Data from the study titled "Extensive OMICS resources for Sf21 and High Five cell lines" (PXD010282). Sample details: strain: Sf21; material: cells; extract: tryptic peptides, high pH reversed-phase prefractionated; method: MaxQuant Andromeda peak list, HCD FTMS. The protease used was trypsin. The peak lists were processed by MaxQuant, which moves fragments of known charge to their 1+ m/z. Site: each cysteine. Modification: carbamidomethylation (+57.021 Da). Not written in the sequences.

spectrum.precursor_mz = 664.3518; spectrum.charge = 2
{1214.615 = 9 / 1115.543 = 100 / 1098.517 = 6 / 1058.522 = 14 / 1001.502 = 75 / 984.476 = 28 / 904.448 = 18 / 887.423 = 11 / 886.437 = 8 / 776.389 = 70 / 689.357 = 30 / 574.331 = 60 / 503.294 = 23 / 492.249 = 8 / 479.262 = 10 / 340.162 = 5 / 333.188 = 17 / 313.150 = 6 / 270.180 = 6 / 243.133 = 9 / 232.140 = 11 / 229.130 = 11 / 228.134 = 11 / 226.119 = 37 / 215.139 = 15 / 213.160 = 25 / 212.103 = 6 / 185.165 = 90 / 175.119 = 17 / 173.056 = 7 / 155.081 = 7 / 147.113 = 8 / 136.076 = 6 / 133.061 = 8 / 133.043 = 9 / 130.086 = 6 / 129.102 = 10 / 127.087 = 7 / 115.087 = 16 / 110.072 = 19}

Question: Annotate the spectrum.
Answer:
175.119,y1 +R
232.140,y2 +G
333.188,y3 +T
503.294,y5 +GL
574.331,y6 +A
689.357,y7 +D
776.389,y8 +S
904.448,y9 +Q
1001.502,y10 +P
1058.522,y11 +G
1115.543,y12 +G
1214.615,y13 +V
213.160,b2 +IV
270.180,b3 +G
886.437,y9-H2O
887.423,y9-NH3
984.476,y10-NH3
492.249,y10-H2O^2
1098.517,y12-NH3
185.165,a2
127.087,int GP-CO
155.081,int GP
212.103,int GGP
215.139,int LT
226.119,int PQ
313.150,int PQS
340.162,int GGPQ

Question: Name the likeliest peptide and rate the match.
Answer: IVGGPQSDAGLTGR (prob. 0.99)

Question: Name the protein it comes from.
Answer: S-adenosylmethionine synthase (SFRICE_013695, A0A2H1WQI2, Spodoptera frugiperda), residues 330 to 343; the same sequence is also encoded elsewhere (other genes: 1).

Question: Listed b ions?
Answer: b2 and b3.

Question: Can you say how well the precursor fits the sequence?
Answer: m/z (calc) = 664.3519; error = -0.1 ppm.